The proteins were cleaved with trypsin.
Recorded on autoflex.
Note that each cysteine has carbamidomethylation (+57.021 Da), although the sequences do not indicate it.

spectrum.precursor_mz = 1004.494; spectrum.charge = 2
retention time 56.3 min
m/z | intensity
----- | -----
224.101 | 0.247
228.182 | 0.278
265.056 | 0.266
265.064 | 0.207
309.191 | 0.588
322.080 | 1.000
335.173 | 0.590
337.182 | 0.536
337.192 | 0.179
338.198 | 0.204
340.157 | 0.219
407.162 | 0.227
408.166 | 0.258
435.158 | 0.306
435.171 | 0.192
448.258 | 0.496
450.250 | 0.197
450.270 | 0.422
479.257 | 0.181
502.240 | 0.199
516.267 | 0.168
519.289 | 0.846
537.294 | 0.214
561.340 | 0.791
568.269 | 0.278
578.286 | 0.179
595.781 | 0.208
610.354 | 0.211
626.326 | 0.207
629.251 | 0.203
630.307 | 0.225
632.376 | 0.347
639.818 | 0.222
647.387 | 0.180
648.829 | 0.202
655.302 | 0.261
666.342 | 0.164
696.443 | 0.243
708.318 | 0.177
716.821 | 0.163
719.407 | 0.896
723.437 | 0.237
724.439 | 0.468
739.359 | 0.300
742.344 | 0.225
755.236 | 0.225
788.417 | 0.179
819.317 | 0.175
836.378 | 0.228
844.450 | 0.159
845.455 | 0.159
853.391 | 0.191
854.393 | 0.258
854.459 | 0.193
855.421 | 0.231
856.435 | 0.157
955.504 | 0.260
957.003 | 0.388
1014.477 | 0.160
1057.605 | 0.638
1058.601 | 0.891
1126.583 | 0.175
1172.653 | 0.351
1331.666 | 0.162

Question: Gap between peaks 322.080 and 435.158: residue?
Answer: The difference is 113.078, which corresponds to leucine or isoleucine (L/I), residue mass 113.084.

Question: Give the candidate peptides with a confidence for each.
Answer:
1. S[Phospho]PGLLSSDNPQLSALLMGK [confident]

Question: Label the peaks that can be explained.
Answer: 335.173 = y3; 448.258 = y4; 561.340 = y5; 632.376 = y6; 719.407 = y7; 1057.605 = y10; 265.056 = b2; 322.080 = b3; 435.158 = b4; 224.101 = b3-H3PO4; 337.182 = b4-H3PO4; 450.270 = b5-H3PO4; 537.294 = b6-H3PO4; 739.359 = b8-H3PO4; 819.317 = b8-H2O; 853.391 = b9-H3PO4; 955.504 = prec-H3PO4++; 340.157 = NPQ internal; 610.354 = PQLSAL internal

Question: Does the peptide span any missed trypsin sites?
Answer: Count: 0.